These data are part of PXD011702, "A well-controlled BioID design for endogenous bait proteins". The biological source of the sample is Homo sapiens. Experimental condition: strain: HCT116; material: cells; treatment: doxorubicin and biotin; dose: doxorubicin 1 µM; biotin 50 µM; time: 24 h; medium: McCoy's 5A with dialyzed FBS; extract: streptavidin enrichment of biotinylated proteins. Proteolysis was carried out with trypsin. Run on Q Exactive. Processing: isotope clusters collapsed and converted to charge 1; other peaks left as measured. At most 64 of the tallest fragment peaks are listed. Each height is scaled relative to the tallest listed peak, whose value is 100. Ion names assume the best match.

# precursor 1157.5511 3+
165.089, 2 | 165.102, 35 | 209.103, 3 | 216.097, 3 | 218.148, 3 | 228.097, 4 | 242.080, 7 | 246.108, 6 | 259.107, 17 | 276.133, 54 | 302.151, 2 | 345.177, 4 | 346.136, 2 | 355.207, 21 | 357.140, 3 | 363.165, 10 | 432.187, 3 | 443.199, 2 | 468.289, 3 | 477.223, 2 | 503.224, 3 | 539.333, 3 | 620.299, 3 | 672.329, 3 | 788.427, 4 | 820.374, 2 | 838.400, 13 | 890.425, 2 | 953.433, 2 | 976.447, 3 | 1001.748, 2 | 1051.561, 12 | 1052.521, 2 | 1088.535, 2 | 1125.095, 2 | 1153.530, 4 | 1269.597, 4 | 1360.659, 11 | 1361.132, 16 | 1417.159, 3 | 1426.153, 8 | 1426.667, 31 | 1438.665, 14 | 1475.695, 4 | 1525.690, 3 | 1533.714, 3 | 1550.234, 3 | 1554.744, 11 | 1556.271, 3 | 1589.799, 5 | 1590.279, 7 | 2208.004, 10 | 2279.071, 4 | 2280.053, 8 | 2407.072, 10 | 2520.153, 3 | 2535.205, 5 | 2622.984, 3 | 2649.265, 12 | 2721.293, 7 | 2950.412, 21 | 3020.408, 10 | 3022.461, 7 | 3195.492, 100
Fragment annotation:
internal HA 209.10
internal QS 216.10
y(2) 218.15
internal SSA-H2O 228.10
internal SSA 246.11
b(2)-NH3 259.11
b(2) 276.13
internal SSAV 345.18
b(3)-NH3 346.14
y(3) 355.21
b(3) 363.17
b(4)-H2O 432.19
y(4) 468.29
b(5)-H2O 503.22
y(5) 539.33
b(6) 620.30
y(12)^2 672.33
b(8)-H2O 820.37
y(26)-H2O^2 1417.16
y(26)^2 1426.15
y(27)^2 1475.70
y(29)^2 1554.74
y(23) 2520.15
y(27) 2950.41
y(30) 3195.49
Likeliest peptide: FQSSAVM(+15.99)ALQEACEAYLVGLFED(-18.01)TNLCAIHAK
Estimated confidence: very low
Alternative assignments: FQSSAVM(+15.99)ALQEACEAYLVGLFE(-18.01)DTNLCAIHAK, very low; FQSSAVM(+15.99)ALQEACEAYLVGLFEDT(-18.01)NLCAIHAK, very low
The fragments leave the site open.
Precursor neutral mass: 3469.631 Da